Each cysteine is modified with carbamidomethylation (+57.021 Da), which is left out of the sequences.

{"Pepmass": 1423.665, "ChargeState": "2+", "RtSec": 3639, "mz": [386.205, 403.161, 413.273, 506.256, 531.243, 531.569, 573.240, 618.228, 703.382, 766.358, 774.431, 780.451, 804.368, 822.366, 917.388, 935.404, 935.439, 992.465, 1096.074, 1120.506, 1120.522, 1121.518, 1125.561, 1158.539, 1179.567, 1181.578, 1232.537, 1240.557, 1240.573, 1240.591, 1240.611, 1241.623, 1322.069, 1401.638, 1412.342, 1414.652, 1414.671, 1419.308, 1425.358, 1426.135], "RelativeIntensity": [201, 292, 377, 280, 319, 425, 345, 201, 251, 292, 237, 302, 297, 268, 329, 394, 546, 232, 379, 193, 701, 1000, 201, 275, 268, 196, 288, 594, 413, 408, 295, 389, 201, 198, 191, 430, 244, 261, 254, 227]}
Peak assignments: 1179.567 (y10) | 1158.539 (y21(2+)) | 531.243 (b6) | 822.366 (b9 +SFG) | 935.439 (b10 +I) | 992.465 (b11 +G) | 1120.522 (b12 +Q) | 1414.652 (precursor-18(2+))
Interpretation: SGSDAISFGIGQPDFTSPDYMNDAIIK (0.60)
Neutral mass: 2845.315 Da

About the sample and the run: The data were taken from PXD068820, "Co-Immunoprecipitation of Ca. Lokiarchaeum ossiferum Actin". The origin of the sample is Candidatus Lokiarchaeum ossiferum. Conditions of this sample: material: formaldehyde-crosslinked cell lysate; treatment: IgG beads (control); extract: immunoprecipitation, on-bead digest. The protease here was trypsin. The mass spectrometer used for acquisition was timsTOF HT.